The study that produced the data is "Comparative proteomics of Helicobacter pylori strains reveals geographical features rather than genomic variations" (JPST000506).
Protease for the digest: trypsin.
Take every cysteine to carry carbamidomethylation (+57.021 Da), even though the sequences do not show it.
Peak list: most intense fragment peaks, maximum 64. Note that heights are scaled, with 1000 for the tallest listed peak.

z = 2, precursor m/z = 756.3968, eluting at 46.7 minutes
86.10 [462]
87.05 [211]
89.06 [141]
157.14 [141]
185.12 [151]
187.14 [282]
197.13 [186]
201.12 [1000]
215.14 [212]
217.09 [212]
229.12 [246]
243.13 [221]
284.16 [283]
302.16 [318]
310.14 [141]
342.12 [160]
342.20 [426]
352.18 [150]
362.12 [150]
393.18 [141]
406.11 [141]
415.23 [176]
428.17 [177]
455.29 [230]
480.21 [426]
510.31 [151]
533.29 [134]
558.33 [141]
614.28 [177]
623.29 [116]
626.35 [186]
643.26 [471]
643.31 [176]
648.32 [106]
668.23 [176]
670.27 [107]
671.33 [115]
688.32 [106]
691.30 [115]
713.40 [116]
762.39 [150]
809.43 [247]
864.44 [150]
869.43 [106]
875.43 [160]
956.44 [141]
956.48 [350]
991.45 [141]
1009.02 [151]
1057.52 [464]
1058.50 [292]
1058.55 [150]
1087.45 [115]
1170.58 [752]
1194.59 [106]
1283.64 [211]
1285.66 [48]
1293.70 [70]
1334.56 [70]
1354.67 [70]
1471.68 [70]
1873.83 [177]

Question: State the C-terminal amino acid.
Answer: It is lysine (K).

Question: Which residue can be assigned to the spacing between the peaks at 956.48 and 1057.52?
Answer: That is a gap of 101.04, so it matches threonine (T) (residue mass 101.05).

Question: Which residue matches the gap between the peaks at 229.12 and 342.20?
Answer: The interval measures 113.08 and matches leucine or isoleucine (L/I), residue mass 113.08.

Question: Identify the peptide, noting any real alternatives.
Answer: DILLTSLIYSMDK
Confidence in the match: 99%
Lower-ranked matches: nothing close

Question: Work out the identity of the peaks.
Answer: 201.12 [a2] | 229.12 [b2] | 342.20 [b3] | 393.18 [y3] | 455.29 [b4] | 480.21 [y4] | 869.43 [y7] | 956.48 [y8] | 1057.52 [y9]